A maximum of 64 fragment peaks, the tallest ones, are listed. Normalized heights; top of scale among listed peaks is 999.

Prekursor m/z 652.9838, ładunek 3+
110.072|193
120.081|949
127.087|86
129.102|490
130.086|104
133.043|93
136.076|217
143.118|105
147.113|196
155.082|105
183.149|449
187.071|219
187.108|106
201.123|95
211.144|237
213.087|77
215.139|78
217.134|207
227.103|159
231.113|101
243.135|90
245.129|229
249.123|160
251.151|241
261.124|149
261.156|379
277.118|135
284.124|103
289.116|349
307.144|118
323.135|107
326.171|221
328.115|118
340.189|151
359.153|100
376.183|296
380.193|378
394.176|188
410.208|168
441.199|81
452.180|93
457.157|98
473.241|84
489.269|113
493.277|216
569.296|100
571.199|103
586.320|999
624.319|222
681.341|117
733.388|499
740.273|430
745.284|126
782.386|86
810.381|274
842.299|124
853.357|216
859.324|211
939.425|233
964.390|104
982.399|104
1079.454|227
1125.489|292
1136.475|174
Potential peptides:
* LHELMGEEADVFPIDNK - secure
PTMs: none
Precursor mass error: -0.2 ppm
Matched intensity: 62%
Bond coverage: 14 of 16
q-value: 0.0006
Residues the ladder does not order: L1-H2, A9-D10
Peak identities: imm. H at 110.072, imm. F at 120.081, y1-H2O at 129.102, y1-NH3 at 130.086, y1 at 147.113, PI-CO internal at 183.149, GE internal at 187.071, PI internal at 211.144, EL-CO internal at 215.139, FP-CO internal at 217.134, EL internal at 243.135, FP internal at 245.129, b2 at 251.151, y2 at 261.156, PID internal at 326.171, y3-NH3 at 359.153, y3 at 376.183, b3 at 380.193, FPID internal at 473.241, y4 at 489.269, b4 at 493.277, y5-NH3 at 569.296, y5 at 586.320, b5 at 624.319, b6 at 681.341, y6 at 733.388, b14-H2O²⁺ at 782.386, b7 at 810.381, b8 at 939.425, b10 at 1125.489

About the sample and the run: Species in the dataset: Spodoptera frugiperda and Trichoplusia ni. Sample details: strain: Sf21; material: cells; extract: tryptic peptides, high pH reversed-phase prefractionated; method: MaxQuant Andromeda peak list, HCD FTMS. The digestion used trypsin. The peak lists were processed by MaxQuant, which moves fragments of known charge to their 1+ m/z.